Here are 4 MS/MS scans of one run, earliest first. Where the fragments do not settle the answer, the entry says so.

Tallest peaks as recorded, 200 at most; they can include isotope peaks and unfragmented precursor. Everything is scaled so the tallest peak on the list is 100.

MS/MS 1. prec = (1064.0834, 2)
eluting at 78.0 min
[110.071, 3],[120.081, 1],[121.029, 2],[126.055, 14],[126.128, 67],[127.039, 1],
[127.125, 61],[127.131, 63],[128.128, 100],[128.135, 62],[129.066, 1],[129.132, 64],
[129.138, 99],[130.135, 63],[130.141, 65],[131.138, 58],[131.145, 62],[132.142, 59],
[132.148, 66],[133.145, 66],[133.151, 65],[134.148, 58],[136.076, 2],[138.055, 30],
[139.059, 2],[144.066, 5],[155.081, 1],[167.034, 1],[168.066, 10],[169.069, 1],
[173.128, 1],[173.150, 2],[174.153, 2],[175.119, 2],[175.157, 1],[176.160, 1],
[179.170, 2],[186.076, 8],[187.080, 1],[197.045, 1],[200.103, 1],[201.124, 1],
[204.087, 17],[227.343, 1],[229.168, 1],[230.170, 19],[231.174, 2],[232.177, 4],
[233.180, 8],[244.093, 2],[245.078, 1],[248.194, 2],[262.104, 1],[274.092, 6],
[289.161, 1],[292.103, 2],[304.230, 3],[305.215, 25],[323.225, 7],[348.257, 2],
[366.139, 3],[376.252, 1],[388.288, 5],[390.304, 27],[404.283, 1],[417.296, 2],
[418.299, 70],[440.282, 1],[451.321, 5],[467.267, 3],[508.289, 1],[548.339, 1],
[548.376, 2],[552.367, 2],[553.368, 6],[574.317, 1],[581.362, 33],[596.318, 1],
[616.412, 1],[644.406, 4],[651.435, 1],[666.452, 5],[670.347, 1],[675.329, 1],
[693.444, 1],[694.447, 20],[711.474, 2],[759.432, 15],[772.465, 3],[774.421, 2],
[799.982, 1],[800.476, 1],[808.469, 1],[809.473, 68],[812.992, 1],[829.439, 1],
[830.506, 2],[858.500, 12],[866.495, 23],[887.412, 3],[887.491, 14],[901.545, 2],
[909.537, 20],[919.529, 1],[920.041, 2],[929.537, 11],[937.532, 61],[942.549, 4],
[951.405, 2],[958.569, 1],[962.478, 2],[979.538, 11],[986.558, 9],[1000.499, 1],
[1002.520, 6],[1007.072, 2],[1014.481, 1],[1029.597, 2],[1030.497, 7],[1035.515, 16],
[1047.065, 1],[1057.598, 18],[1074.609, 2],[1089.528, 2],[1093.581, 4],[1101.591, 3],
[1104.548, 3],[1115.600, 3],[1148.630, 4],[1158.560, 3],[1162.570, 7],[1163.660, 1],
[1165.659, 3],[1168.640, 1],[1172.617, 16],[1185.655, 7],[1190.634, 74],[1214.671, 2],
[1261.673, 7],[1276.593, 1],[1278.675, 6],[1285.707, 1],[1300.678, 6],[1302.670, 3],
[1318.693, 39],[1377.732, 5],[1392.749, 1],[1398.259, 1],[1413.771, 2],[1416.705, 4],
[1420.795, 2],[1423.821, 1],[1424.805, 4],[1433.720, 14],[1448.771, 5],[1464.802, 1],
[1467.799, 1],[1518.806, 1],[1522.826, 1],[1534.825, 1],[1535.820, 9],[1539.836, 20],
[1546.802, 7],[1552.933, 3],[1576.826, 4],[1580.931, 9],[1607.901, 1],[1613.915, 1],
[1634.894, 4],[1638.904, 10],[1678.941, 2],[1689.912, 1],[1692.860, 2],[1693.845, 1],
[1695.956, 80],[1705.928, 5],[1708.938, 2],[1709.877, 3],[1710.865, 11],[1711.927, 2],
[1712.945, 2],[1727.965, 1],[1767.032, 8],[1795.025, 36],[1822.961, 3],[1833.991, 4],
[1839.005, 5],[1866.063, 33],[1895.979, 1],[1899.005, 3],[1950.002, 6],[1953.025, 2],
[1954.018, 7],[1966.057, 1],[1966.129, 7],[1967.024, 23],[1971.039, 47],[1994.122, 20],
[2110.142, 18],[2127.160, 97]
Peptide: (+304.21)-IYLDGAPNK(+304.21)DVAQD, confident
Elemental formula: C82[13C]14H153N19[15N]4O30; Monoisotopic mass: 2126.1505 Da; Matched intensity: 77%; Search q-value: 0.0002; Residues the ladder does not order: none
Matched peaks:
reporter 126.128
reporter 127.125
reporter 127.131
reporter 128.128
reporter 128.135
internal GA 129.066
reporter 129.132
reporter 129.138
reporter 130.135
reporter 130.141
reporter 131.138
reporter 131.145
reporter 132.142
reporter 132.148
reporter 133.145
reporter 133.151
reporter 134.148
Y immonium 136.076
internal AQ 200.103
y2-H2O 244.093
y2-NH3 245.078
y2 262.104
whole tag 305.215
a1 390.304
b1 418.299
internal K(+304.21)D 548.339
a2 553.368
b2 581.362
internal PNK(+304.21) 644.406
a3 666.452
b3 694.447
internal PNK(+304.21)D 759.432
b4 809.473
internal PNK(+304.21)DV 858.500
b5 866.495
a6 909.537
b6-H2O 919.529
internal PNK(+304.21)DVA 929.537
b6 937.532
y6 979.538
y7 1093.581
b8 1148.630
y8-H2O 1172.617
y8 1190.634
y9 1261.673
y10-H2O 1300.678
y10 1318.693
y11-NH3 1416.705
y11 1433.720
y12 1546.802
a9 1552.933
b9 1580.931
b10-NH3 1678.941
b10 1695.956
y13 1709.877
a11 1767.032
b11 1795.025
b12 1866.063
a13 1966.129
b13 1994.122
precursor 2127.160

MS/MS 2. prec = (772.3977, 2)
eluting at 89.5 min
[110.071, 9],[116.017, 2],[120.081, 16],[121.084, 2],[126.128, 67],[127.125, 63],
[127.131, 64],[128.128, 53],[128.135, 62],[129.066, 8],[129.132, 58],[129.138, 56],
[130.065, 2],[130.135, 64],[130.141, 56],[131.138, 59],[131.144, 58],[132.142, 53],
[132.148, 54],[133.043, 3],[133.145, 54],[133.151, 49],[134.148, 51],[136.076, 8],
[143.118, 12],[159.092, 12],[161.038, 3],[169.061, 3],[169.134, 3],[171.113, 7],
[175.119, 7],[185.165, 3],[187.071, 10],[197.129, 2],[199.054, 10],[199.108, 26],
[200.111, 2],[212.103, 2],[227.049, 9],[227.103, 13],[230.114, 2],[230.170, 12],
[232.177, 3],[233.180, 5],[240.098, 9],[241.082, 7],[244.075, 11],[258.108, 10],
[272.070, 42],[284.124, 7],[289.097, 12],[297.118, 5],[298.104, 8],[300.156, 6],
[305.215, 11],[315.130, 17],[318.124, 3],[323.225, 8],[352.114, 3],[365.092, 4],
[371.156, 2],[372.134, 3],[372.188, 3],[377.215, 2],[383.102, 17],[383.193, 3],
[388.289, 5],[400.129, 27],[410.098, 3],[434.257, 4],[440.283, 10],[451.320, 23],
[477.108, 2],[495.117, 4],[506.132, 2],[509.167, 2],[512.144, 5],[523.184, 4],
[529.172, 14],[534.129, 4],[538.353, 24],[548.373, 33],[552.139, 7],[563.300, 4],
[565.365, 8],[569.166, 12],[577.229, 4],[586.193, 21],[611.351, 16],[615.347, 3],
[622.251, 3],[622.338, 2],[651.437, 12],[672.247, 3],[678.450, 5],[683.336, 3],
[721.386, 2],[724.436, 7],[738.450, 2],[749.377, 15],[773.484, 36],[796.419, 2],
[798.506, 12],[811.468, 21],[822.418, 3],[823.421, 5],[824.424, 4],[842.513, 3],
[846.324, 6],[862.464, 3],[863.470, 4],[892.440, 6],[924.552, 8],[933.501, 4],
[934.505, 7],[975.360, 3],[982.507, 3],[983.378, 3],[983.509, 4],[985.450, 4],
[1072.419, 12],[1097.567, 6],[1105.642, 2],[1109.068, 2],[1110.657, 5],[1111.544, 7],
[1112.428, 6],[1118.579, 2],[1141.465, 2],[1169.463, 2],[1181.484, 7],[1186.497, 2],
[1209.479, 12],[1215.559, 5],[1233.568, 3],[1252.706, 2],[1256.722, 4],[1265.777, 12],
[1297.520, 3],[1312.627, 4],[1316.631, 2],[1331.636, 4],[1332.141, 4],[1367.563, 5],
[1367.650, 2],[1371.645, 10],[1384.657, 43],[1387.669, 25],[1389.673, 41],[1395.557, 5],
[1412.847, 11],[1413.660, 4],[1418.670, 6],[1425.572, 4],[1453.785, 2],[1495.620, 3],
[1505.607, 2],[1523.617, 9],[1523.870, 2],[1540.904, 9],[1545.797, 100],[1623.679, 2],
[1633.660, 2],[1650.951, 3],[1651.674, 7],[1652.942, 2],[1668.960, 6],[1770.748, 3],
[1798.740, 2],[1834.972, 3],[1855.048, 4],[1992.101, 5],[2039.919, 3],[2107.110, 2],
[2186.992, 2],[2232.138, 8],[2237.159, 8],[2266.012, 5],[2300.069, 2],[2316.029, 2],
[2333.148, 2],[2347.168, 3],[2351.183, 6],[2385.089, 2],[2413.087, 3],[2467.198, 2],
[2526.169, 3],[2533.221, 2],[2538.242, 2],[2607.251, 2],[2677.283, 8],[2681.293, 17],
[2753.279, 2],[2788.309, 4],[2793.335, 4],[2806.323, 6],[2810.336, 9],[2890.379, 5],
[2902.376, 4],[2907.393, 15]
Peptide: no peptide assigned

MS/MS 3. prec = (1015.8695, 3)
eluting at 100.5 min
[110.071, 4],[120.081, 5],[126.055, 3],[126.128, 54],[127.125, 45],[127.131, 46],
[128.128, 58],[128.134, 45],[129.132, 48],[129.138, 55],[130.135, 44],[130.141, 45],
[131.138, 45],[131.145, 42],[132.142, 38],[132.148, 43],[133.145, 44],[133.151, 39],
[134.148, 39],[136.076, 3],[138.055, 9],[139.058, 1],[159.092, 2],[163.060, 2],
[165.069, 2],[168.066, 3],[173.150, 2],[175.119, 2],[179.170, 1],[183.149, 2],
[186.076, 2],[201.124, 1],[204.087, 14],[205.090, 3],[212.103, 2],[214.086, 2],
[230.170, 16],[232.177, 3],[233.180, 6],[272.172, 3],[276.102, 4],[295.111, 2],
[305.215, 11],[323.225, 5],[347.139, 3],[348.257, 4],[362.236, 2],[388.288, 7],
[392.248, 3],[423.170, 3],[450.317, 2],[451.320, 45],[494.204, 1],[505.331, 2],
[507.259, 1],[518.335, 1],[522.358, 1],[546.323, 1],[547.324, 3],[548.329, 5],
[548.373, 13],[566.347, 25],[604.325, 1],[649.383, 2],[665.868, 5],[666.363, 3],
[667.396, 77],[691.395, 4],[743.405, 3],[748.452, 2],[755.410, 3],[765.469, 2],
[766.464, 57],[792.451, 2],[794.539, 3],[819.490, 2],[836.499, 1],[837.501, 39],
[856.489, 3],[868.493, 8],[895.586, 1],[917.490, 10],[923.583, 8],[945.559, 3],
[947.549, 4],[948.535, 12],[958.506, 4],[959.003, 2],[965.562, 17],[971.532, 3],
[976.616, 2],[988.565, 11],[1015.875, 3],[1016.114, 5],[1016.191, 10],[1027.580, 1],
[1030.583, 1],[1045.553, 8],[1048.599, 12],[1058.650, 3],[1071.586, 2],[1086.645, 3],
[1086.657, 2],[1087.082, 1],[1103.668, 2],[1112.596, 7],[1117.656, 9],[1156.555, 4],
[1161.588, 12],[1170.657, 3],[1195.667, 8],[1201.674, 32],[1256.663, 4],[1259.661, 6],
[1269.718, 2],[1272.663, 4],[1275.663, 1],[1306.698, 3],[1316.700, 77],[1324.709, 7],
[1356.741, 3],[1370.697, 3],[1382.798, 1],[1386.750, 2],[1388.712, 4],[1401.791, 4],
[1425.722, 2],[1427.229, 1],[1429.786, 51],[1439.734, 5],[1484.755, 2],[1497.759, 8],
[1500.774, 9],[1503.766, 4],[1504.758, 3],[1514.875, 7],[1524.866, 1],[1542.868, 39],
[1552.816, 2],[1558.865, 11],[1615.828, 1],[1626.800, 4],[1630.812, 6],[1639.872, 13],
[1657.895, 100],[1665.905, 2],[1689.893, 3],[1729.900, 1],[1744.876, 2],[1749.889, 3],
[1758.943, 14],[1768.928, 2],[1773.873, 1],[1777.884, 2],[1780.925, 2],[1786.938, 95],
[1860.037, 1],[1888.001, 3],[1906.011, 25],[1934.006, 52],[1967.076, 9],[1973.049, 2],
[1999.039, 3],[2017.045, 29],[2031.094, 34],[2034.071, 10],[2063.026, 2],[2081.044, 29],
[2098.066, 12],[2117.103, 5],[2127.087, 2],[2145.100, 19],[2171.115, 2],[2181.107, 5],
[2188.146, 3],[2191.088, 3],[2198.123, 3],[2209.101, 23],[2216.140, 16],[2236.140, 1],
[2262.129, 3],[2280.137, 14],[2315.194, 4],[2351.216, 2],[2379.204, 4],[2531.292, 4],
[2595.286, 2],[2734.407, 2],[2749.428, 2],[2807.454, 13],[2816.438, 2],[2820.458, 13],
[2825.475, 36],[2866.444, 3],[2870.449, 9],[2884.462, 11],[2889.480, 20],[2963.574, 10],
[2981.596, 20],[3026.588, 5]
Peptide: (+304.21)-GK(+304.21)EYDDLLDEFM(+15.99)QAVTDK(+304.21), confident
Elemental formula: C116[13C]21H216N24[15N]6O44S; Monoisotopic mass: 3044.5834 Da; Matched intensity: 76%; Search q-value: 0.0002; Residues the ladder does not order: none
Matched peaks:
F immonium 120.081
reporter 126.128
reporter 127.125
reporter 127.131
reporter 128.128
reporter 128.134
reporter 129.132
reporter 129.138
reporter 130.135
reporter 130.141
reporter 131.138
reporter 131.145
reporter 132.142
reporter 132.148
reporter 133.145
reporter 133.151
reporter 134.148
Y immonium 136.076
internal VT 201.124
internal M(+15.99)Q 276.102
internal FM(+15.99) 295.111
whole tag 305.215
internal M(+15.99)QA 347.139
b1 362.236
internal FM(+15.99)Q 423.170
y1 451.320
internal FM(+15.99)QA 494.204
y2 566.347
y3-H2O 649.383
y3 667.396
y4-H2O 748.452
y4 766.464
b2 794.539
y5-H2O 819.490
y5 837.501
a3 895.586
b3 923.583
y6-H2O 947.549
y6-NH3 948.535
b11-H2O^2 958.506
b11-H2O^2 isotope 959.003
y6 965.562
precursor^3 1015.875
y7-CH4SO 1048.599
a4 1058.650
b4 1086.645
y7 1112.596
y8-CH4SO 1195.667
b5 1201.674
y8 1259.661
b6 1316.700
y9-CH4SO 1324.709
y9-H2O 1370.697
y9 1388.712
a7 1401.791
b7 1429.786
y10-CH4SO 1439.734
a8 1514.875
b8-H2O 1524.866
b8 1542.868
y11-CH4SO 1552.816
b9-H2O 1639.872
b9 1657.895
y12-CH4SO 1665.905
y12 1729.900
a10 1758.943
b10-H2O 1768.928
y13-CH4SO 1780.925
b10 1786.938
a11 1906.011
b11 1934.006
b12-CH4SO 2017.045
b12-H2O 2063.026
b12 2081.044
b13-CH4SO 2145.100
a13 2181.107
b13-H2O 2191.088
b13 2209.101
b14-CH4SO 2216.140
b14-H2O 2262.129
b14 2280.137
b15-CH4SO 2315.194
a15 2351.216
b15 2379.204
b17-CH4SO 2531.292
b17 2595.286

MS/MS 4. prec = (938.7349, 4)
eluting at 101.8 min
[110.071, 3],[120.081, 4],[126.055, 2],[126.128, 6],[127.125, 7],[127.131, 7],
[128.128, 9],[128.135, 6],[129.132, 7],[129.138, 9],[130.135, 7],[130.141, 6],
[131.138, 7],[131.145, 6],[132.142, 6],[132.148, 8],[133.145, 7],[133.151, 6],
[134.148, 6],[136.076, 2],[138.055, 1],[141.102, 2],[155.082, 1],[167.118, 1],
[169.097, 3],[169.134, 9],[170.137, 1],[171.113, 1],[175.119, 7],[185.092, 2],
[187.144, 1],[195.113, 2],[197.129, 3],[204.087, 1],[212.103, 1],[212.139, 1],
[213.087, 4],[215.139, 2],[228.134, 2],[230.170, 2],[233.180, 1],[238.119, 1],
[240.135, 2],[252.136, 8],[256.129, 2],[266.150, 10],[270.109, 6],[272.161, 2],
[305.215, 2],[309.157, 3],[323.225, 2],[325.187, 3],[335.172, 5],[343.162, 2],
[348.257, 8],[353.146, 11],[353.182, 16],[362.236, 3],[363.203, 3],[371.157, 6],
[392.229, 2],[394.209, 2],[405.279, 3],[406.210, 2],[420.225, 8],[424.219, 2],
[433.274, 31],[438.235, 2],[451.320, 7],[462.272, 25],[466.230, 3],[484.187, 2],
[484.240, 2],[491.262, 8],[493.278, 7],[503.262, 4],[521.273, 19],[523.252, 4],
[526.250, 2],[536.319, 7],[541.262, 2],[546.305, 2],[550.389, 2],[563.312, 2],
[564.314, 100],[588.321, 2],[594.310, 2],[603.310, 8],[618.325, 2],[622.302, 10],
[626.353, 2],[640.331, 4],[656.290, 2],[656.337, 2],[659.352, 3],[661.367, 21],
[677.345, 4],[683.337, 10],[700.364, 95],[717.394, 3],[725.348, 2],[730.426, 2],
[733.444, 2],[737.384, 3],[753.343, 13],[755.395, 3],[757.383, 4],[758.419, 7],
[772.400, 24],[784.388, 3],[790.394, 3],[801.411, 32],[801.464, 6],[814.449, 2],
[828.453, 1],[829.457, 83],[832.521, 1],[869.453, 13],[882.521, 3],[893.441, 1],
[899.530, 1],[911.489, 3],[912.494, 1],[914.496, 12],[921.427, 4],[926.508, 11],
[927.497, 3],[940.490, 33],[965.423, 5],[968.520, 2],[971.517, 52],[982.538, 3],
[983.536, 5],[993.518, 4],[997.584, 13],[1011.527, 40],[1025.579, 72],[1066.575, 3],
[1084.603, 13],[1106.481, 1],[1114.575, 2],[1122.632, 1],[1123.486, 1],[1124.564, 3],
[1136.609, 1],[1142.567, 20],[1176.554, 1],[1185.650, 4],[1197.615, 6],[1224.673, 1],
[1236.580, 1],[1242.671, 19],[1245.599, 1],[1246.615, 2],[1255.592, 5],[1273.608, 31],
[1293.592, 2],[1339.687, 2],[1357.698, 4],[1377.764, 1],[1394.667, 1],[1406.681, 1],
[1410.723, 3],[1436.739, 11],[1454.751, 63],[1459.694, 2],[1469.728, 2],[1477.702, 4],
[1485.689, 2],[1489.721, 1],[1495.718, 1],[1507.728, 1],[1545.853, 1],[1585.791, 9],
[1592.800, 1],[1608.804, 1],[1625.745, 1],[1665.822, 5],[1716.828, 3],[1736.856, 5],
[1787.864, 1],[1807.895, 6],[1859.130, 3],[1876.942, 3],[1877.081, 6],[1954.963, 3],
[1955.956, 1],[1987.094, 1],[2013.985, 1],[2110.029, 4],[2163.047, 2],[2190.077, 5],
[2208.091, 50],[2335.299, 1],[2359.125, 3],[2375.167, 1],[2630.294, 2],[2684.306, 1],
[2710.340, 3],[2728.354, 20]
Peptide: (+304.21)-GAMPPAPVPPGTPAPPGPAAMMPDGTLGLTPPTTER, confident
Elemental formula: C160[13C]7H268N40[15N]2O49S3; Monoisotopic mass: 3750.9108 Da; Matched intensity: 66%; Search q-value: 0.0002; Residues the ladder does not order: P10-T12, P13-A14, P16-A19, P32-E35
Matched peaks:
reporter 126.128
reporter 127.125
reporter 127.131
reporter 128.128
reporter 128.135
reporter 129.132
reporter 129.138
reporter 130.135
reporter 130.141
reporter 131.138
reporter 131.145
reporter 132.142
reporter 132.148
reporter 133.145
reporter 133.151
reporter 134.148
internal PA-CO 141.102
internal PG 155.082
internal PP-CO 167.118
internal PA 169.097
internal PV-CO 169.134
internal PV-CO isotope 170.137
internal LG 171.113
y1 175.119
internal PD-CO 185.092
internal TL-CO 187.144
internal PP 195.113
internal PV 197.129
internal PD 213.087
internal TL 215.139
internal PGT-H2O 238.119
internal PAA 240.135
internal PPG 252.136
internal PGT 256.129
internal PPA 266.150
internal PDG 270.109
internal GTL 272.161
whole tag 305.215
internal PPGT 353.182
b1 362.236
internal PPAP 363.203
internal PDGT 371.157
internal PGPAA 394.209
a2 405.279
internal PAPPG 420.225
internal PGTPA 424.219
b2 433.274
internal PPAPV 462.272
internal PDGTL 484.240
internal PPGPAA 491.262
internal PPGTPA 521.273
internal PPTTE 526.250
a3 536.319
internal PDGTLG 541.262
b3-H2O 546.305
b3 564.314
y5 603.310
b4 661.367
y6-NH3 683.337
y6 700.364
a5 730.426
b5 758.419
y7-NH3 784.388
y7 801.411
a6 801.464
b6 829.457
y8 914.496
b7 926.508
y9 971.517
a8 997.584
b8 1025.579
y10 1084.603
b9 1122.632
y11 1185.650
y12 1242.671
y13-H2O 1339.687
y13 1357.698
b12 1377.764
y14-H2O 1436.739
y14 1454.751
b14 1545.853
y15 1585.791
y16 1716.828
y17 1787.864
y21 2110.029
y22-NH3 2190.077
y24 2375.167
y27 2630.294
y28-NH3 2710.340

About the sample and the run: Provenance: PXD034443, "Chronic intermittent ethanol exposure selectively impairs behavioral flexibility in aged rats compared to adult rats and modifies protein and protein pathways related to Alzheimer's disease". The specimen is from Rattus norvegicus. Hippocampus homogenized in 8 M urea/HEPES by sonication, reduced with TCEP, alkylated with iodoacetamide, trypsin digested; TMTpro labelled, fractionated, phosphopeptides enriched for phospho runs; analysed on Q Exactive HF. Recorded for this sample: material: hippocampus; time: young adult (8 weeks old at start); tmt mix: ethanol gavage and water gavage rats; fraction: 3. For digestion, trypsin was used. MS/MS acquired on Q Exactive HF.